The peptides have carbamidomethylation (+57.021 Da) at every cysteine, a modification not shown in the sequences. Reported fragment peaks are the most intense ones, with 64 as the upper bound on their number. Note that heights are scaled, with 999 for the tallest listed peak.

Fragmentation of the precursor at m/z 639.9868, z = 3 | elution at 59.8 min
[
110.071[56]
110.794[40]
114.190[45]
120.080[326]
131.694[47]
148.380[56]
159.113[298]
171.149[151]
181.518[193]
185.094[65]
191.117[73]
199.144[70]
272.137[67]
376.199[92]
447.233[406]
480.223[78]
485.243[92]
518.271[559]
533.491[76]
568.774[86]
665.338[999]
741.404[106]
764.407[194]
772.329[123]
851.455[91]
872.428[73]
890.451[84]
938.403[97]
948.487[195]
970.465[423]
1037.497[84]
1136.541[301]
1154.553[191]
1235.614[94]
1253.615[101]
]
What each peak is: 376.20 (y3), 447.23 (y4), 518.27 (y5), 665.34 (y6), 764.41 (y7), 948.49 (y9), 199.14 (b2), 741.40 (b6), 970.47 (b8), 1154.55 (b10), 1253.62 (b11), 872.43 (b16 2+), 272.14 (y2-NH3), 1136.54 (b10-H2O), 568.77 (b10-H2O 2+), 1235.61 (b11-H2O), 171.15 (a2), 185.09 (PS internal), 480.22 (HLND internal), 110.07 (Imm-H), 120.08 (Imm-F)
Likeliest peptide: VVYEHLNDPSVFAASNR
Chance of being right: 99%
Chemical formula: C85H128N24O27
Monoisotopic mass: 1916.9381 Da
Intensity explained: 77%
Bond coverage: 9 of 16
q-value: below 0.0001
Protein: CBF/Mak21 family protein (TGME49_313990, S8ERA3)
Protein positions: 862-878
Taxon: Toxoplasma gondii
Neutral mass: 1916.939 Da
Residues whose order the peaks leave open: Y3-L6, N7-D8, P9-S10, S15-N16

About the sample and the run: Sample species: Toxoplasma gondii ME49. Recorded for this sample: strain: ME49; extract: in-gel tryptic digest. Digestion: trypsin. Run on Orbitrap Eclipse.